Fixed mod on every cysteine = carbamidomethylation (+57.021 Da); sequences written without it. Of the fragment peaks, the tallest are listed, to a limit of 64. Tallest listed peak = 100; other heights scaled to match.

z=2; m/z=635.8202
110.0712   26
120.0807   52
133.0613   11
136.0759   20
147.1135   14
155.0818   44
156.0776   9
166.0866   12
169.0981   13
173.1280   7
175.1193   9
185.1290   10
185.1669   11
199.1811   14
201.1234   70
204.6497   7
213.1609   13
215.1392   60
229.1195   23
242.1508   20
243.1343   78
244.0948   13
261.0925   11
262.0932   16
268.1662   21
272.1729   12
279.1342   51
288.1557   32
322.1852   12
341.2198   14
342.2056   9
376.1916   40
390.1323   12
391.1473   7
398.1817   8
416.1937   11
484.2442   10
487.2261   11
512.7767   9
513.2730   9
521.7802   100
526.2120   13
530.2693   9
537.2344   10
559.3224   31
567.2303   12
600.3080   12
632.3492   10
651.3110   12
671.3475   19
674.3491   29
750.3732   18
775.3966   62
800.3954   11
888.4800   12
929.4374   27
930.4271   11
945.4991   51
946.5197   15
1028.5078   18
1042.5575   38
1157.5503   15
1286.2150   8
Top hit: IEVEEALAHPY - 0.99
Formula: C58H87N13O19
Error: +1.4 ppm
Bonds covered: 8 of 10
Source protein: Mitogen-activated protein kinase (mapk1, Q7ZW72)
Residues: 311-321
Species: Danio rerio
Precursor neutral mass: 1269.626 Da
Assignments:
mz,ion
279.1342,y2 +PY
416.1937,y3 +H
487.2261,y4 +A
671.3475,y6 +AL
800.3954,y7 +E
929.4374,y8 +E
1028.5078,y9 +V
1157.5503,y10 +E
243.1343,b2 +IE
342.2056,b3 +V
398.1817,y3-H2O
215.1392,a2
322.1852,LAH internal
110.0712,immonium H
136.0759,immonium Y

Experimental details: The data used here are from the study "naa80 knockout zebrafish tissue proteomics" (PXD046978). Sample origin: Danio rerio. The enzyme used for digestion was trypsin. Fragmentation: HCD; instrument: Orbitrap Exploris 480.